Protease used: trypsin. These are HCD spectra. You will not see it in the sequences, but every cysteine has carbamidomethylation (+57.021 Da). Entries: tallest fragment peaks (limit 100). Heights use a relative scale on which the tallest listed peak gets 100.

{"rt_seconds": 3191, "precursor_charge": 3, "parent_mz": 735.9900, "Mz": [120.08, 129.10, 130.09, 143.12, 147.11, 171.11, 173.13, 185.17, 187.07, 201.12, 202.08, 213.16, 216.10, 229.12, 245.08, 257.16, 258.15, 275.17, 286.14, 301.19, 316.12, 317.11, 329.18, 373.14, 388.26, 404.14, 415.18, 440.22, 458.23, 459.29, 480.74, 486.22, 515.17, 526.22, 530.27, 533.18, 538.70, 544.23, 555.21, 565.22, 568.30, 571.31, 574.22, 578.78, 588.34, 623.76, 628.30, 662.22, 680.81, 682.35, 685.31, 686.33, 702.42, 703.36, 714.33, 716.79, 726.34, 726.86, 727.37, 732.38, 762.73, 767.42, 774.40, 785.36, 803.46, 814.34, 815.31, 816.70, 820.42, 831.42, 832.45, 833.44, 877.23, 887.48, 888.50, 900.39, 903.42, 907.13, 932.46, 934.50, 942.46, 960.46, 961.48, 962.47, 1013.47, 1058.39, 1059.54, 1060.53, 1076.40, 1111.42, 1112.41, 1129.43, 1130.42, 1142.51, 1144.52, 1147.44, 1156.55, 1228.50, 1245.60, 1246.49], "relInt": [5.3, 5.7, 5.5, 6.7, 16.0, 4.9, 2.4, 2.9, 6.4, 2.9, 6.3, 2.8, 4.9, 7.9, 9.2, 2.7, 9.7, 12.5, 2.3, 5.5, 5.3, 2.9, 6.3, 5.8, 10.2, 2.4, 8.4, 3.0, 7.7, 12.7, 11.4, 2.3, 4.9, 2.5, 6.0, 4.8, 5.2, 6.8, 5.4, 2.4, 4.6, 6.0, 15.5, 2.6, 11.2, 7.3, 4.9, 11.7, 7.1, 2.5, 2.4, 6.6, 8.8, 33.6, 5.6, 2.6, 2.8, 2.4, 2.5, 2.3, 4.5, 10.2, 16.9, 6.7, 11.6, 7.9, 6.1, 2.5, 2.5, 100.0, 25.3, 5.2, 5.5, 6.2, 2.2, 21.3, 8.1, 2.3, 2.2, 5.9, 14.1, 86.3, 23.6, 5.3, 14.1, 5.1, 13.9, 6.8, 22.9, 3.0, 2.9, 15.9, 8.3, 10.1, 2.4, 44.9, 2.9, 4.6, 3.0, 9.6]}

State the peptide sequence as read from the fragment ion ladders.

The precursor m/z of 735.9900 at charge 3+ translates to a neutral mass of 2204.948 Da.

y-ion ladder, read starting at the C-terminus, from H2O plus a proton (19.018):
y1 147.11: +128.09 = K
y2 275.17: +128.06 = Q
y3 388.26: +113.09 = L/I
y4 459.29: +71.03 = A
y5 588.34: +129.05 = E
y6 703.36: +115.02 = D
y7 774.40: +71.04 = A
y8 831.42: +57.02 = G
y9 960.46: +129.04 = E
y10 1059.54: +99.08 = V
y? 1245.60: +186.06 = a mass that would fit W, or A + D, or E + G
Last y ion to whole peptide (MH+): 960.36 = a gap, left open

b ions, from the N-terminus, starting at a proton (1.007):
b2 202.08: +201.07 = a mass that would fit N + S
b3 317.11: +115.03 = D
b4 404.14: +87.03 = S
b5 533.18: +129.04 = E
b6 662.22: +129.04 = E
b? 1076.40: +414.18 = a gap, left open
b? 1147.44: +71.04 = A

Given the precursor mass, the b ion at 662.22 and the y ion at 1245.60 break bonds that are 299.14 apart: a gap, left open
Given the precursor mass, the b ion at 1076.40 and the y ion at 1245.60 break bonds that are 115.04 apart: D

These steps get as far as [gap 201.07]DSEE[gap 299.14]DAVEGADEALQK, leaving the gaps open. Each L may be isoleucine.

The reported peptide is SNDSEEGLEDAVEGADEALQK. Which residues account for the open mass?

201.07 = SN (calculated 201.075)
299.14 = GLE (calculated 299.148)
Peptide mass: 2204.956 Da (calculated).

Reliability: firm
Ion assignments: y1-H2O at 129.10, y1-NH3 at 130.09, int GL-CO at 143.12, y1 at 147.11, int GL at 171.11, int EG at 187.07, int VE-CO at 201.12, b2 at 202.08, int VE at 229.12, int ED at 245.08, y2-H2O at 257.16, y2-NH3 at 258.15, y2 at 275.17, int DAV at 286.14, int EEG at 316.12, b3 at 317.11, int EGAD at 373.14, y3 at 388.26, b4 at 404.14, int GLED at 415.18, y4 at 459.29, y9^2 at 480.74, b5-H2O at 515.17, y10^2 at 530.27, b5 at 533.18, y5-NH3 at 571.31, y5 at 588.34, b6 at 662.22, y6-NH3 at 686.33, y6 at 703.36, y7 at 774.40, b8-NH3 at 815.31, y8 at 831.42, y9-H2O at 942.46, y9 at 960.46, b10-H2O at 1058.39, y10 at 1059.54, b10 at 1076.40, b11-H2O at 1129.43, b11-NH3 at 1130.42, b11 at 1147.44, b12-H2O at 1228.50, y12 at 1245.60